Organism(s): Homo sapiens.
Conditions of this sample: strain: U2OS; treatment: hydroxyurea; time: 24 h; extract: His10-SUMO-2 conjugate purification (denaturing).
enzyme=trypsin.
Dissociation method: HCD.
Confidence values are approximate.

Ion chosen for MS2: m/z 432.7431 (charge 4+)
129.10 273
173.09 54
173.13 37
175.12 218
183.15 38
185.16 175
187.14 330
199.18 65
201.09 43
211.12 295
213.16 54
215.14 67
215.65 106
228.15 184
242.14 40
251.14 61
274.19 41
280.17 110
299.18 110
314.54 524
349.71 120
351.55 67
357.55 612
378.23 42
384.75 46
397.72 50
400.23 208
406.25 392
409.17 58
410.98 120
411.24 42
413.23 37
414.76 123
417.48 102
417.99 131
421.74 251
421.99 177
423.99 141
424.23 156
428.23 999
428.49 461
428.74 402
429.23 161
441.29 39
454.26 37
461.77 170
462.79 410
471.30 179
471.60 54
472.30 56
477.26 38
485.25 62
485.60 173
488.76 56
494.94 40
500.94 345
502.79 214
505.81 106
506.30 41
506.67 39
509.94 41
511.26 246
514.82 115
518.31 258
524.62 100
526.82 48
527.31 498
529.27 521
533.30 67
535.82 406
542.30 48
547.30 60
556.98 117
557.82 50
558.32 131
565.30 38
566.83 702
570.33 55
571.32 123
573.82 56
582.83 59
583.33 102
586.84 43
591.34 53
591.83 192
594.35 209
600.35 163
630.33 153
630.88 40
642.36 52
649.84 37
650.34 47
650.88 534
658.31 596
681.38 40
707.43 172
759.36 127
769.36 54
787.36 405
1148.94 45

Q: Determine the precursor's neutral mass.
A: The neutral mass is 1726.943 Da, from (m/z − 1.00728) × 4.

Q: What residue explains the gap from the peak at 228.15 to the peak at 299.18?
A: It works out to 71.03, which fits alanine (A) (residue mass 71.04).

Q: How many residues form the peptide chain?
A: 14 residues long.

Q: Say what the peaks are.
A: 175.12 [y1 +R]; 274.19 [y2 +V]; 215.65 [y3^2 +R]; 280.17 [y4^2 +E]; 414.76 [y6^2 +IR]; 471.30 [y7^2 +L]; 314.54 [y7^3]; 535.82 [y8^2 +E]; 357.55 [y8^3]; 600.35 [y9^2 +E]; 477.26 [y11^3 +ET]; 500.94 [y12^3 +A]; 228.15 [b2 +AR]; 299.18 [b3 +A]; 529.27 [b5 +ET]; 658.31 [b6 +E]; 787.36 [b7 +E]; 649.84 [b11^2]; 485.60 [b12^3 +R]; 542.30 [y4-17]; 349.71 [y5-17^2]; 406.25 [y6-17^2]; 462.79 [y7-17^2]; 526.82 [y8-18^2]; 527.31 [y8-17^2]; 591.34 [y9-18^2]; 591.83 [y9-17^2]; 642.36 [y10-17^2]; 211.12 [b2-17]; 511.26 [b5-18]; 759.36 [a7]; 428.49 [precursor-17^4]; 173.09 [internal AE-28]; 201.09 [internal AE]; 428.74 [precursor-17^4 13C]; 650.34 [b11^2 13C]

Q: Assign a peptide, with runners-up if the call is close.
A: ARAETEELIRERVR [high, 99%]

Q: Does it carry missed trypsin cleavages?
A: No cut occurred after R2, R10 and R12, so the count is 3.

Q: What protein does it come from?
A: Protein PML (PML, P29590), residues 271 to 284.